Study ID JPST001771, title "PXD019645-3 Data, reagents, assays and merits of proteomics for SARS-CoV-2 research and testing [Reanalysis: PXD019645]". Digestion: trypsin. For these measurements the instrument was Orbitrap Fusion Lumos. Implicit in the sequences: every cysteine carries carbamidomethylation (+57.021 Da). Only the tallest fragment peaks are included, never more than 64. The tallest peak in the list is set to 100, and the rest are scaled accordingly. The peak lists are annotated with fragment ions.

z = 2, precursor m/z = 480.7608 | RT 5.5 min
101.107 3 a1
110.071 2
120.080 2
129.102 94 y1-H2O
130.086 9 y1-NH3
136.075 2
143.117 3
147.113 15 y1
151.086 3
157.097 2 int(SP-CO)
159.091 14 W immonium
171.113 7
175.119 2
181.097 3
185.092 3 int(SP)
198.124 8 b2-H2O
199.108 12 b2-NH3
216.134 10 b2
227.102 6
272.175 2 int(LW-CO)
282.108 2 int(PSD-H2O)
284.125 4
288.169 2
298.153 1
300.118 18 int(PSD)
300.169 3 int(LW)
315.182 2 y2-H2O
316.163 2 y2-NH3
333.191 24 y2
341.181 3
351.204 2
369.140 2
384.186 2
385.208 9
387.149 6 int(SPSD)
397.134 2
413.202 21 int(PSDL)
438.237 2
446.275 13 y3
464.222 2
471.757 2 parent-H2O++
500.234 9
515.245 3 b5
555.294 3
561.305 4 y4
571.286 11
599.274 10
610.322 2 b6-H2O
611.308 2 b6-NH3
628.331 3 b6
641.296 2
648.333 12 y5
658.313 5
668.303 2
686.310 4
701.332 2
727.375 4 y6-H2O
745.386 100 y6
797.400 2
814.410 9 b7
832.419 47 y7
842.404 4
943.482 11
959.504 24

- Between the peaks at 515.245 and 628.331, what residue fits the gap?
  It works out to 113.086, which fits leucine or isoleucine (L/I) (residue mass 113.084).

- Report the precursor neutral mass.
  Neutral mass: 959.507 Da; formula: (m/z − 1.00728) × 2.

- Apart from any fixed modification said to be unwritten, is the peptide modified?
  Negative.

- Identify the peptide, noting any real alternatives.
  KSPSDLWK
P(correct): 99%